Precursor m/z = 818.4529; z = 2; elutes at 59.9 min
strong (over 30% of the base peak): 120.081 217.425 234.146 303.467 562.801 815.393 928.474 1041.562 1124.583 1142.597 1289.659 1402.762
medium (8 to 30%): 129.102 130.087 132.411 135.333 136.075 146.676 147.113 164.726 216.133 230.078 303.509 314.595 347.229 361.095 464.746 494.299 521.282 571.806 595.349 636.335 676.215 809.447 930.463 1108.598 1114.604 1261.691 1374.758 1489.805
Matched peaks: 147.113 (y1 +K), 234.146 (y2 +S), 347.229 (y3 +L), 494.299 (y4 +F), 595.349 (y5 +T), 815.393 (b7), 928.474 (b8 +I), 464.746 (b8++), 1041.562 (b9 +L), 521.282 (b9++), 1142.597 (b10 +T), 571.806 (b10++), 1289.659 (b11 +F), 1402.762 (b12 +L), 1489.805 (b13 +S), 129.102 (y1-H2O), 130.087 (y1-NH3), 216.133 (y2-H2O), 1124.583 (b10-H2O), 562.801 (b10-H2O++), 636.335 (b11-H2O++), 1261.691 (a11), 809.447 (precursor-H2O++), 120.081 (imm. F)
Candidate peptides:
#1 RIEEATDILTFLSK (0.99)
Mods: none; Formula: C73H122N18O24; Bond coverage: 7 of 13; Protein: Prolyl endopeptidase (Dmel\CG5355, Q9VKW5); Residues: 734-747; Taxon: Drosophila melanogaster; Measured neutral mass: 1634.891 Da

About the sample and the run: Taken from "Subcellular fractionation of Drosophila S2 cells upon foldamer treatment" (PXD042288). The analysed material came from Drosophila melanogaster. Sample conditions: material: cultured cells; medium: Schneider's Drosophila medium; time: 48 h. Proteins were subjected to digestion with trypsin. Acquisition details: instrument Q Exactive HF, fragmentation HCD.